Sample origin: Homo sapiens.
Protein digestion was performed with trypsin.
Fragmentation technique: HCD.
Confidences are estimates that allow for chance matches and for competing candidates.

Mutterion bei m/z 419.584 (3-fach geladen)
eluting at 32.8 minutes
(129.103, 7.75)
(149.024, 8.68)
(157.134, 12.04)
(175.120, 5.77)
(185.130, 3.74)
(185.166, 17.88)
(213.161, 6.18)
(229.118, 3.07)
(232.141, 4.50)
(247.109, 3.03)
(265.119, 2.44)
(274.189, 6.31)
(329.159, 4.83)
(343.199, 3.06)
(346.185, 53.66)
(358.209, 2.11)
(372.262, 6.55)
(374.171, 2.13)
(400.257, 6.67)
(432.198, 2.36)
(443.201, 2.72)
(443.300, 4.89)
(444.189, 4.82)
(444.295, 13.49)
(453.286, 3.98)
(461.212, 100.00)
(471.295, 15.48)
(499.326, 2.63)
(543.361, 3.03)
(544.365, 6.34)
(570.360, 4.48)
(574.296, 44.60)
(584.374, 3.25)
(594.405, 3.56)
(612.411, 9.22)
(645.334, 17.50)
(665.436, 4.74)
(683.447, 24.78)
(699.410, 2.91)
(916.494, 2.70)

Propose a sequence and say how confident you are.
VIKASIAIDNGR
Match probability: 0.99
Also possible: nothing close

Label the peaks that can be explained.
int(IA-CO) at 157.134, y1 at 175.120, int(IA) at 185.130, a2 at 185.166, b2 at 213.161, int(ID) at 229.118, y2 at 232.141, y3-NH3 at 329.159, int(ASIA) at 343.199, y3 at 346.185, int(IKAS) at 400.257, y4-H2O at 443.201, y4-NH3 at 444.189, y4 at 461.212, b5 at 499.326, y5 at 574.296, b6-H2O at 594.405, b6 at 612.411, y6 at 645.334, b7-H2O at 665.436, b7 at 683.447, y9 at 916.494

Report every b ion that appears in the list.
b2, b5, b6 and b7.